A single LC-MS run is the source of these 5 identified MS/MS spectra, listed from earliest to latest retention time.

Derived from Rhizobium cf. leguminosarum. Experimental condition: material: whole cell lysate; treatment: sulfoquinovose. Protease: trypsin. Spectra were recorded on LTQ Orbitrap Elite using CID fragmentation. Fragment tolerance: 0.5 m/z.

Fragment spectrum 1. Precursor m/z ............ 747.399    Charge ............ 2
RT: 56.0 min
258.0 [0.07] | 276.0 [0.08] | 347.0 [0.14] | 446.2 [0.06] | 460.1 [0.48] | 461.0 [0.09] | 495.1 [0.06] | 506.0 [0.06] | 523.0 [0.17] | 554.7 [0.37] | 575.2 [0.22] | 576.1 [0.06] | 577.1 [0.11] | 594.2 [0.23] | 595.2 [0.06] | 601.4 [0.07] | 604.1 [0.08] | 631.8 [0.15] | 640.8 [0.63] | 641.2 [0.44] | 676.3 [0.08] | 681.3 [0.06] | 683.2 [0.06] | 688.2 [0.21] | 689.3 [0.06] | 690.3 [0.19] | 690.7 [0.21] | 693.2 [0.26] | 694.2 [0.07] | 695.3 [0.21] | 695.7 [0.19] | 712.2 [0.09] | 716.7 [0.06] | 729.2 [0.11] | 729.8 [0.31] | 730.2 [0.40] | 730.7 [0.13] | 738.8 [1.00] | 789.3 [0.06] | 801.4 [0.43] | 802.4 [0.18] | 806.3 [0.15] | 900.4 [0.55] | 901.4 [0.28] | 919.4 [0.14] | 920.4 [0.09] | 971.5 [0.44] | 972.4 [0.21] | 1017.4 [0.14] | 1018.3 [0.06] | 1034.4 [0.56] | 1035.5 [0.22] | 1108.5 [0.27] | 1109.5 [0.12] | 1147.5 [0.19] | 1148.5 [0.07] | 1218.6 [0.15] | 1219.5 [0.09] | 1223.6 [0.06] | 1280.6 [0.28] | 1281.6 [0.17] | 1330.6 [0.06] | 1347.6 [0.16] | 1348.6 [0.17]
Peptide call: NVGDHAVLLDIAEK (99%)
PTMs: none; Formula: C65H108N18O22; Measured neutral mass: 1492.783 Da
Peak assignments:
258.0 [0.07] (y2-H2O) | 276.0 [0.08] (y2) | 347.0 [0.14] (y3) | 446.2 [0.06] (?) | 460.1 [0.48] (y4) | 461.0 [0.09] (y4 13C) | 495.1 [0.06] (a5) | 506.0 [0.06] (b5-NH3) | 523.0 [0.17] (b5) | 554.7 [0.37] (y10++) | 575.2 [0.22] (y5) | 576.1 [0.06] (?) | 577.1 [0.11] (b6-NH3) | 594.2 [0.23] (b6) | 595.2 [0.06] (b6 13C) | 601.4 [0.07] (?) | 604.1 [0.08] (?) | 631.8 [0.15] (y12-H2O++) | 640.8 [0.63] (y12++) | 641.2 [0.44] (?) | 676.3 [0.08] (b7-NH3) | 681.3 [0.06] (y13-H2O++) | 683.2 [0.06] (?) | 688.2 [0.21] (y6) | 689.3 [0.06] (y6 13C) | 690.3 [0.19] (y13++) | 690.7 [0.21] (?) | 693.2 [0.26] (b7) | 694.2 [0.07] (b7 13C) | 695.3 [0.21] (?) | 695.7 [0.19] (?) | 712.2 [0.09] (?) | 716.7 [0.06] (?) | 729.2 [0.11] (?) | 729.8 [0.31] (?) | 730.2 [0.40] (?) | 730.7 [0.13] (?) | 738.8 [1.00] (parent-H2O++) | 789.3 [0.06] (b8-NH3) | 801.4 [0.43] (y7) | 802.4 [0.18] (y7 13C) | 806.3 [0.15] (b8) | 900.4 [0.55] (y8) | 901.4 [0.28] (?) | 919.4 [0.14] (b9) | 920.4 [0.09] (b9 13C) | 971.5 [0.44] (y9) | 972.4 [0.21] (y9 13C) | 1017.4 [0.14] (b10-NH3) | 1018.3 [0.06] (b10-NH3 13C) | 1034.4 [0.56] (b10) | 1035.5 [0.22] (b10 13C) | 1108.5 [0.27] (y10) | 1109.5 [0.12] (y10 13C) | 1147.5 [0.19] (b11) | 1148.5 [0.07] (b11 13C) | 1218.6 [0.15] (b12) | 1219.5 [0.09] (b12 13C) | 1223.6 [0.06] (y11) | 1280.6 [0.28] (y12) | 1281.6 [0.17] (y12 13C) | 1330.6 [0.06] (b13-NH3) | 1347.6 [0.16] (b13) | 1348.6 [0.17] (b13 13C)

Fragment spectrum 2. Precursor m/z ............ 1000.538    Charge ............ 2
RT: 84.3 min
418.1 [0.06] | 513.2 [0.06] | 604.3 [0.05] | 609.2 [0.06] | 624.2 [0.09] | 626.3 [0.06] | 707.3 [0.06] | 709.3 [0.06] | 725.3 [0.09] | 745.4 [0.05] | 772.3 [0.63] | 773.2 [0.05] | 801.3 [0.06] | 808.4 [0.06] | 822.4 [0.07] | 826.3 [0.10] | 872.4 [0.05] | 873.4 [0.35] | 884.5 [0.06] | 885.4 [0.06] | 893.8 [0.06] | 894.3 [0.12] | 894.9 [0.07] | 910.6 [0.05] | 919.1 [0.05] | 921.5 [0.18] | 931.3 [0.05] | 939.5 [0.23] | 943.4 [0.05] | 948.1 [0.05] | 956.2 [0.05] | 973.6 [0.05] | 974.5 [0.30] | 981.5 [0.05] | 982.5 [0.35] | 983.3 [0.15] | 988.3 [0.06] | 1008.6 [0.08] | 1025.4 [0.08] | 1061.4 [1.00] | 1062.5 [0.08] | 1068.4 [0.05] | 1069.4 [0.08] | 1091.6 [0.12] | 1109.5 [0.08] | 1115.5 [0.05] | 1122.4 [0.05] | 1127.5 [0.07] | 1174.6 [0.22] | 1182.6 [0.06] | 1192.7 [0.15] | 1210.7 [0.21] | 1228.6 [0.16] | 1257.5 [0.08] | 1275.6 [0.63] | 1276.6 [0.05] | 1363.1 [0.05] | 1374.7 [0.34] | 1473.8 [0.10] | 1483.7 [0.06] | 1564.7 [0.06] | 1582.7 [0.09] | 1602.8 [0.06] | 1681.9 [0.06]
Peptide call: LVGQEVVTLSTTPAWVDGK (99%)
PTMs: none; Formula: C90H146N22O29; Measured neutral mass: 1999.061 Da
Peak assignments:
418.1 [0.06] (y4) | 513.2 [0.06] (?) | 604.3 [0.05] (y5) | 609.2 [0.06] (b6-NH3) | 624.2 [0.09] (?) | 626.3 [0.06] (b6) | 707.3 [0.06] (b7-H2O) | 709.3 [0.06] (?) | 725.3 [0.09] (b7) | 745.4 [0.05] (?) | 772.3 [0.63] (y7) | 773.2 [0.05] (y7 13C) | 801.3 [0.06] (?) | 808.4 [0.06] (b8-H2O) | 822.4 [0.07] (?) | 826.3 [0.10] (b8) | 872.4 [0.05] (?) | 873.4 [0.35] (y8) | 884.5 [0.06] (?) | 885.4 [0.06] (?) | 893.8 [0.06] (?) | 894.3 [0.12] (y17++) | 894.9 [0.07] (?) | 910.6 [0.05] (?) | 919.1 [0.05] (?) | 921.5 [0.18] (b9-H2O) | 931.3 [0.05] (?) | 939.5 [0.23] (b9) | 943.4 [0.05] (?) | 948.1 [0.05] (?) | 956.2 [0.05] (?) | 973.6 [0.05] (?) | 974.5 [0.30] (y9) | 981.5 [0.05] (?) | 982.5 [0.35] (?) | 983.3 [0.15] (?) | 988.3 [0.06] (?) | 1008.6 [0.08] (b10-H2O) | 1025.4 [0.08] (?) | 1061.4 [1.00] (y10) | 1062.5 [0.08] (y10 13C) | 1068.4 [0.05] (?) | 1069.4 [0.08] (?) | 1091.6 [0.12] (?) | 1109.5 [0.08] (b11-H2O) | 1115.5 [0.05] (?) | 1122.4 [0.05] (?) | 1127.5 [0.07] (b11) | 1174.6 [0.22] (y11) | 1182.6 [0.06] (?) | 1192.7 [0.15] (?) | 1210.7 [0.21] (b12-H2O) | 1228.6 [0.16] (b12) | 1257.5 [0.08] (y12-H2O) | 1275.6 [0.63] (y12) | 1276.6 [0.05] (y12 13C) | 1363.1 [0.05] (?) | 1374.7 [0.34] (y13) | 1473.8 [0.10] (y14) | 1483.7 [0.06] (?) | 1564.7 [0.06] (b15-H2O) | 1582.7 [0.09] (b15) | 1602.8 [0.06] (y15) | 1681.9 [0.06] (b16)

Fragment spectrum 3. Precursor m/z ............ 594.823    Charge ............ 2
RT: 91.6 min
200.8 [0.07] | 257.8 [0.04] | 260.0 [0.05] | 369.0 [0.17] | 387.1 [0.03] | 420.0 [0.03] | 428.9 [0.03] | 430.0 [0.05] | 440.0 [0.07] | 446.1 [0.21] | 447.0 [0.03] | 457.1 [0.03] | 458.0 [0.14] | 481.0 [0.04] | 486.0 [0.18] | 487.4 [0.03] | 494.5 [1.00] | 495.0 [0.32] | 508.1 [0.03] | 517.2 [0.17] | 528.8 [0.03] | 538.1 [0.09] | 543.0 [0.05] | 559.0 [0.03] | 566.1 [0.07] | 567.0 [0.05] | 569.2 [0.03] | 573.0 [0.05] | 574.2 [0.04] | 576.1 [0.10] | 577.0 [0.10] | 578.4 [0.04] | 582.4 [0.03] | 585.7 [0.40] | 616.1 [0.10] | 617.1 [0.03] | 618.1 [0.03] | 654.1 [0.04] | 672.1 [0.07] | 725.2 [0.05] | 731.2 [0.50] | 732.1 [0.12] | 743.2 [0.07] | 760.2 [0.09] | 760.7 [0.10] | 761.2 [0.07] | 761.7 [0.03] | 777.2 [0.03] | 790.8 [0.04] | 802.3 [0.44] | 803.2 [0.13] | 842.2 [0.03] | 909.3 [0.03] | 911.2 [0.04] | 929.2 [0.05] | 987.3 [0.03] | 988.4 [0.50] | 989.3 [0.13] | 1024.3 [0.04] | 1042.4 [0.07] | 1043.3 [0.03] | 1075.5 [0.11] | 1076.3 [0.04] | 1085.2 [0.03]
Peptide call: LSWADVAWIK (99%)
PTMs: none; Formula: C58H85N13O14; Measured neutral mass: 1187.631 Da
Peak assignments:
200.8 [0.07] (?) | 257.8 [0.04] (?) | 260.0 [0.05] (y2) | 369.0 [0.17] (b3-H2O) | 387.1 [0.03] (b3) | 420.0 [0.03] (?) | 428.9 [0.03] (?) | 430.0 [0.05] (a4) | 440.0 [0.07] (b4-H2O) | 446.1 [0.21] (y3) | 447.0 [0.03] (y3 13C) | 457.1 [0.03] (?) | 458.0 [0.14] (b4) | 481.0 [0.04] (?) | 486.0 [0.18] (?) | 487.4 [0.03] (?) | 494.5 [1.00] (y8++) | 495.0 [0.32] (?) | 508.1 [0.03] (?) | 517.2 [0.17] (y4) | 528.8 [0.03] (?) | 538.1 [0.09] (y9++) | 543.0 [0.05] (?) | 559.0 [0.03] (?) | 566.1 [0.07] (?) | 567.0 [0.05] (?) | 569.2 [0.03] (?) | 573.0 [0.05] (b5) | 574.2 [0.04] (?) | 576.1 [0.10] (?) | 577.0 [0.10] (?) | 578.4 [0.04] (?) | 582.4 [0.03] (?) | 585.7 [0.40] (parent-H2O++) | 616.1 [0.10] (y5) | 617.1 [0.03] (y5 13C) | 618.1 [0.03] (?) | 654.1 [0.04] (b6-H2O) | 672.1 [0.07] (?) | 725.2 [0.05] (b7-H2O) | 731.2 [0.50] (y6) | 732.1 [0.12] (y6 13C) | 743.2 [0.07] (b7) | 760.2 [0.09] (?) | 760.7 [0.10] (?) | 761.2 [0.07] (?) | 761.7 [0.03] (?) | 777.2 [0.03] (?) | 790.8 [0.04] (?) | 802.3 [0.44] (y7) | 803.2 [0.13] (y7 13C) | 842.2 [0.03] (?) | 909.3 [0.03] (?) | 911.2 [0.04] (b8-H2O) | 929.2 [0.05] (b8) | 987.3 [0.03] (?) | 988.4 [0.50] (y8) | 989.3 [0.13] (y8 13C) | 1024.3 [0.04] (b9-H2O) | 1042.4 [0.07] (b9) | 1043.3 [0.03] (b9 13C) | 1075.5 [0.11] (y9) | 1076.3 [0.04] (y9 13C) | 1085.2 [0.03] (?)

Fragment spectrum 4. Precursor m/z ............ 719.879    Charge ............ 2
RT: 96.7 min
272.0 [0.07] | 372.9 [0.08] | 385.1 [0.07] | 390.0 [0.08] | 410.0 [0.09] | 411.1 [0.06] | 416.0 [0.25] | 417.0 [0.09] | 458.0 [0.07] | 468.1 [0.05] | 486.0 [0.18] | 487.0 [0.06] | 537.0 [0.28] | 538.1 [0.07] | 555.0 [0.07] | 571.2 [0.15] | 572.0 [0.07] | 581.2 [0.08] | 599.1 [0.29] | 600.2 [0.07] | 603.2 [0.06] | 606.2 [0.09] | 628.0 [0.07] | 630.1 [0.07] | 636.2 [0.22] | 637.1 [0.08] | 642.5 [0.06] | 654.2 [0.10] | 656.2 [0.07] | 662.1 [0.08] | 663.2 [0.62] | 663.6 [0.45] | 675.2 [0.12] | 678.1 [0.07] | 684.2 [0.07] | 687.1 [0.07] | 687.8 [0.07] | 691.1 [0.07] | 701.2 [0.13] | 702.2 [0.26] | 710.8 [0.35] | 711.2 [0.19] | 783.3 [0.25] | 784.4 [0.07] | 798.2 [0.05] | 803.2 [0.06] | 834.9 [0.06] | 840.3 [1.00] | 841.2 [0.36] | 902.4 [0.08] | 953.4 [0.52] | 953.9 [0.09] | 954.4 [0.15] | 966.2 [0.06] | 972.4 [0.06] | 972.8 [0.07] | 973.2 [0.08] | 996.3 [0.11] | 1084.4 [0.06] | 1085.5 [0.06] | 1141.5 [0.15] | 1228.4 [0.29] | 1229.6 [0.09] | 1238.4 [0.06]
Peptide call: LPSGMLGFVFNTR (99%)
PTMs: none; Formula: C66H103N17O17S; Measured neutral mass: 1437.743 Da
Peak assignments:
272.0 [0.07] (?) | 372.9 [0.08] (y3-NH3) | 385.1 [0.07] (?) | 390.0 [0.08] (y3) | 410.0 [0.09] (?) | 411.1 [0.06] (?) | 416.0 [0.25] (?) | 417.0 [0.09] (?) | 458.0 [0.07] (?) | 468.1 [0.05] (b5-H2O) | 486.0 [0.18] (b5) | 487.0 [0.06] (b5 13C) | 537.0 [0.28] (y4) | 538.1 [0.07] (y4 13C) | 555.0 [0.07] (?) | 571.2 [0.15] (y10++ or a6) | 572.0 [0.07] (?) | 581.2 [0.08] (b6-H2O) | 599.1 [0.29] (b6) | 600.2 [0.07] (b6 13C) | 603.2 [0.06] (?) | 606.2 [0.09] (?) | 628.0 [0.07] (?) | 630.1 [0.07] (?) | 636.2 [0.22] (y5) | 637.1 [0.08] (y5 13C) | 642.5 [0.06] (?) | 654.2 [0.10] (y12-H2O++) | 656.2 [0.07] (b7) | 662.1 [0.08] (?) | 663.2 [0.62] (y12++) | 663.6 [0.45] (?) | 675.2 [0.12] (?) | 678.1 [0.07] (?) | 684.2 [0.07] (?) | 687.1 [0.07] (?) | 687.8 [0.07] (?) | 691.1 [0.07] (?) | 701.2 [0.13] (?) | 702.2 [0.26] (?) | 710.8 [0.35] (parent-H2O++) | 711.2 [0.19] (?) | 783.3 [0.25] (y6) | 784.4 [0.07] (y6 13C) | 798.2 [0.05] (?) | 803.2 [0.06] (b8) | 834.9 [0.06] (?) | 840.3 [1.00] (y7) | 841.2 [0.36] (y7 13C) | 902.4 [0.08] (b9) | 953.4 [0.52] (y8) | 953.9 [0.09] (?) | 954.4 [0.15] (?) | 966.2 [0.06] (?) | 972.4 [0.06] (?) | 972.8 [0.07] (?) | 973.2 [0.08] (?) | 996.3 [0.11] (?) | 1084.4 [0.06] (y9) | 1085.5 [0.06] (?) | 1141.5 [0.15] (y10) | 1228.4 [0.29] (y11) | 1229.6 [0.09] (y11 13C) | 1238.4 [0.06] (?)

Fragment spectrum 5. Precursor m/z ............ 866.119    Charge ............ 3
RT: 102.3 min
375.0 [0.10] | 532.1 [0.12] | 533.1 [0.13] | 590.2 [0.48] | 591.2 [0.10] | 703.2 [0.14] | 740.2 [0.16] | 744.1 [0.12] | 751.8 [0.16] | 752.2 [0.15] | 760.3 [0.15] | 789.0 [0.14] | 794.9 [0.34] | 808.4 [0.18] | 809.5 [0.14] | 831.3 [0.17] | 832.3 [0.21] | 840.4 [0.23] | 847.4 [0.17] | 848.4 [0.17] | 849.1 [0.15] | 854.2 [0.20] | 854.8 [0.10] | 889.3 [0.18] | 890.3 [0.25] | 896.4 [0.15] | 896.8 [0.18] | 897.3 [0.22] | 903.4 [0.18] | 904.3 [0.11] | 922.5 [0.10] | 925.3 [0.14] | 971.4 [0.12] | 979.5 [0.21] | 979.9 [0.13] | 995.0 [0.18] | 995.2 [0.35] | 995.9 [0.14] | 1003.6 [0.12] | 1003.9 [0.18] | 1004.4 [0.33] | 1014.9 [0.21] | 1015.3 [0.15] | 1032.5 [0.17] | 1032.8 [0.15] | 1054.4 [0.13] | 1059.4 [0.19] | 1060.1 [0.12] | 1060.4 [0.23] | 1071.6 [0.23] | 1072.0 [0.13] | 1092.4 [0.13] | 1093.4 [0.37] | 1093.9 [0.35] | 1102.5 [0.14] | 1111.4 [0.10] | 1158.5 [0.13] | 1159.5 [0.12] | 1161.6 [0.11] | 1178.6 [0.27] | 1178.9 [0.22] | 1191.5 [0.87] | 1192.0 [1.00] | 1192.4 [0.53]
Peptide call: TIPVPMVVGHEFSGEIAEIGSAVTR (90%)
PTMs: none; Formula: C115H186N30O36S; Measured neutral mass: 2595.335 Da
Peak assignments:
375.0 [0.10] (?) | 532.1 [0.12] (?) | 533.1 [0.13] (?) | 590.2 [0.48] (y6) | 591.2 [0.10] (y6 13C) | 703.2 [0.14] (y7) | 740.2 [0.16] (?) | 744.1 [0.12] (?) | 751.8 [0.16] (?) | 752.2 [0.15] (?) | 760.3 [0.15] (?) | 789.0 [0.14] (?) | 794.9 [0.34] (y23+++) | 808.4 [0.18] (?) | 809.5 [0.14] (?) | 831.3 [0.17] (?) | 832.3 [0.21] (y8) | 840.4 [0.23] (?) | 847.4 [0.17] (b16++) | 848.4 [0.17] (?) | 849.1 [0.15] (?) | 854.2 [0.20] (?) | 854.8 [0.10] (?) | 889.3 [0.18] (?) | 890.3 [0.25] (?) | 896.4 [0.15] (?) | 896.8 [0.18] (?) | 897.3 [0.22] (?) | 903.4 [0.18] (y9) | 904.3 [0.11] (y9 13C) | 922.5 [0.10] (?) | 925.3 [0.14] (?) | 971.4 [0.12] (?) | 979.5 [0.21] (y19++) | 979.9 [0.13] (?) | 995.0 [0.18] (?) | 995.2 [0.35] (b19-H2O++) | 995.9 [0.14] (?) | 1003.6 [0.12] (?) | 1003.9 [0.18] (?) | 1004.4 [0.33] (b19++) | 1014.9 [0.21] (?) | 1015.3 [0.15] (?) | 1032.5 [0.17] (b20++) | 1032.8 [0.15] (?) | 1054.4 [0.13] (?) | 1059.4 [0.19] (?) | 1060.1 [0.12] (?) | 1060.4 [0.23] (?) | 1071.6 [0.23] (?) | 1072.0 [0.13] (?) | 1092.4 [0.13] (?) | 1093.4 [0.37] (y21++) | 1093.9 [0.35] (?) | 1102.5 [0.14] (?) | 1111.4 [0.10] (?) | 1158.5 [0.13] (?) | 1159.5 [0.12] (?) | 1161.6 [0.11] (?) | 1178.6 [0.27] (?) | 1178.9 [0.22] (?) | 1191.5 [0.87] (?) | 1192.0 [1.00] (y23++) | 1192.4 [0.53] (?)